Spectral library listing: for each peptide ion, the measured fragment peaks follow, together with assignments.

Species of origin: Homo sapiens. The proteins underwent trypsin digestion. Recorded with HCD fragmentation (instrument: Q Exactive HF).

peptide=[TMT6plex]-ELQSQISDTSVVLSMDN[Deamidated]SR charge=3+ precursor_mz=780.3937
[136.076, 0.12], [158.092, 0.06] y1-NH3, [171.076, 0.04], [175.119, 0.13] y1, [198.087, 0.04] int QS-H2O
[203.066, 0.04] int SD, [216.098, 0.06] int QS, [230.170, 0.09] tag ion, [245.125, 0.07] y2-NH3, [262.151, 1.00] y2
[268.093, 0.04], [286.103, 0.05], [300.681, 0.06], [315.166, 0.05], [331.172, 0.04]
[335.192, 0.06], [343.705, 0.04], [355.125, 0.04], [359.167, 0.03] y3-H2O, [359.213, 0.09] b1
[376.276, 0.06], [377.178, 0.15] y3, [384.297, 0.04], [399.221, 0.06], [472.297, 0.16] b2
[489.324, 0.06], [600.356, 0.28] b3, [669.377, 0.06] b4-H2O, [687.387, 0.13] b4, [704.414, 0.06]
[710.277, 0.08] y6, [787.450, 0.07] a5, [797.435, 0.09] b5-H2O, [815.446, 0.45] b5, [823.361, 0.06] y7
[922.430, 0.08] y8, [928.531, 0.15] b6, [1015.563, 0.04] b7, [1130.591, 0.05] b8, [1300.660, 0.04] b10-H2O
Conf.: very strong